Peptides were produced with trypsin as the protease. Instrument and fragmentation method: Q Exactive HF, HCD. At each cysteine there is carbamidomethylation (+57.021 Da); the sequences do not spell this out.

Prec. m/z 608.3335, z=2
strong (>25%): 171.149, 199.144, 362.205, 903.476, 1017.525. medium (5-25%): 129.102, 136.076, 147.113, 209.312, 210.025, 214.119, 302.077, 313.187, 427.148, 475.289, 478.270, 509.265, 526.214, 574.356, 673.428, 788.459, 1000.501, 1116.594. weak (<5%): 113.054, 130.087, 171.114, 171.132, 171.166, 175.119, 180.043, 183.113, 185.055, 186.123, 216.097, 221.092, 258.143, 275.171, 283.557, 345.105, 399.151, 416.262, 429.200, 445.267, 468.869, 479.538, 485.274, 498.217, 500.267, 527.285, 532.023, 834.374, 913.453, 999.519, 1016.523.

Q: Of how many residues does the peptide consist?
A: Length: 11 residues.

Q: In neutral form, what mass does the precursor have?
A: Applying (m/z − 1.00728) × 2 yields 1214.652 Da.

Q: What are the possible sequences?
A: VVNN[Deamidated]DVVLSQK [0.98]

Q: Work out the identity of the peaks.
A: a2 171.149; y9 1017.525; b2 199.144; y3 362.205; y8 903.476; y4 475.289; y5 574.356; y6 673.428; y9-NH3 1000.501; y7 788.459; y9^2 509.265; int. VN 214.119; b3 313.187; y1-H2O 129.102; b5-NH3 526.214; y10 1116.594; y1 147.113; y2 275.171; int. NN[Deamidated]D 345.105; y9-H2O 999.519; y9-H2O^2 500.267; y2-NH3 258.143; int. VN-CO 186.123; int. N[Deamidated]DVV 429.200; int. SQ 216.097; y1-NH3 130.087

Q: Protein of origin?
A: Aminopeptidase (BSQ49_00620, A0A3S6QR89, Liquorilactobacillus hordei), residues 448 to 458.

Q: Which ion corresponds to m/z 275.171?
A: The peak at m/z 275.171 belongs to y2, i.e. the last 2 residues (QK), charge 1+.

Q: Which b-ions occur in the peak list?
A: b2 and b3.